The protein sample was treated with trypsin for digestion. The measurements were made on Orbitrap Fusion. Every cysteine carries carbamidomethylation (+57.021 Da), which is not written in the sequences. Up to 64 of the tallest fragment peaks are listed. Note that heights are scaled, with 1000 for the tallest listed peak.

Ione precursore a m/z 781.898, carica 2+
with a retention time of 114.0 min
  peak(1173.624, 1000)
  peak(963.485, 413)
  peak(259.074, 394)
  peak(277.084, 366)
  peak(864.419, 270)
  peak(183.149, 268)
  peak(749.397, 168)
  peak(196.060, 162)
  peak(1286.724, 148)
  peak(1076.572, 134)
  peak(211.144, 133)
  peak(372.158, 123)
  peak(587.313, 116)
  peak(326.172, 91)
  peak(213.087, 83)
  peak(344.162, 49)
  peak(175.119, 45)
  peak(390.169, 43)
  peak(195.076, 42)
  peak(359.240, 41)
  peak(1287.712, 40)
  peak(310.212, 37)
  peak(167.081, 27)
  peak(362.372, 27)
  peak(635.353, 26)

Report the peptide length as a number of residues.
13 residues in total.

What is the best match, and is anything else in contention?
EM[+15.9949]LPIVDNFELAR
Certainty: 0.99

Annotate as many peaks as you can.
y(1)	175.12
internal LP-CO	183.15
internal LP	211.14
b(2)-CH4SO	213.09
b(2)-H2O	259.07
b(2)	277.08
internal PIV	310.21
b(3)-CH4SO	326.17
y(3)	359.24
b(3)-H2O	372.16
b(3)	390.17
y(10)²⁺	587.31
y(5)	635.35
y(6)	749.40
y(7)	864.42
y(8)	963.49
y(9)	1076.57
y(10)	1173.62

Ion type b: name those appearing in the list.
b2 and b3.

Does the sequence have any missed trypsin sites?
None were missed.